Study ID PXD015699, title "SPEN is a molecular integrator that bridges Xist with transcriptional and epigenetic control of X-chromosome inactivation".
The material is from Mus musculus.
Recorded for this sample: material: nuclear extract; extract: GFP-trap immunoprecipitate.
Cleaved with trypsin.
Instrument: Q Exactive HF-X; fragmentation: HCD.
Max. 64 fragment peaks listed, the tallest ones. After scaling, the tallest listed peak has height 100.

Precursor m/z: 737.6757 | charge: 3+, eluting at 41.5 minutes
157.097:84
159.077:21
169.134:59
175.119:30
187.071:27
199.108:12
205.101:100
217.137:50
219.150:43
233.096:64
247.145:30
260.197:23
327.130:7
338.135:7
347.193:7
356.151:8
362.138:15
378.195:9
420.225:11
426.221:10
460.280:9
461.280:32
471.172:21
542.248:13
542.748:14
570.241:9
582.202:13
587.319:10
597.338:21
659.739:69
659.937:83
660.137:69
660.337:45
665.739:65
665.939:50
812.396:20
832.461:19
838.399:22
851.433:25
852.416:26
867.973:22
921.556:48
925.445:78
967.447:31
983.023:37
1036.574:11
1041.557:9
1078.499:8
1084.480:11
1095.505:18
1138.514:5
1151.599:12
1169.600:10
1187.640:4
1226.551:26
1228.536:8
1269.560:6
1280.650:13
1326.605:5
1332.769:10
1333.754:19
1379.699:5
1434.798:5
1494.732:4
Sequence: TMEPEEDVEDDPKVHLEAK
Match confidence: 0.99
Not ruled out: none
Modifications: none
Formula: C93H147N23O37S
Theoretical neutral mass: 2210.0049 Da
Precursor error: +0.2 ppm
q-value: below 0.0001
From protein: T-box transcription factor TBX3 (Tbx3, P70324)
Residues whose order the peaks leave open: T1-M2, P4-E5, P12-V14, E17-K19
Explained peaks: 205.101 is a2, 233.096 is b2, 347.193 is y3, 362.138 is b3, 460.280 is y4, 461.280 is y8++, 471.172 is internal PEED, 570.241 is internal PEEDV, 597.338 is y5, 812.396 is y14++, 921.556 is y8, 925.445 is y16++, 1036.574 is y9, 1151.599 is y10, 1280.650 is y11, 1379.699 is y12, 1494.732 is y13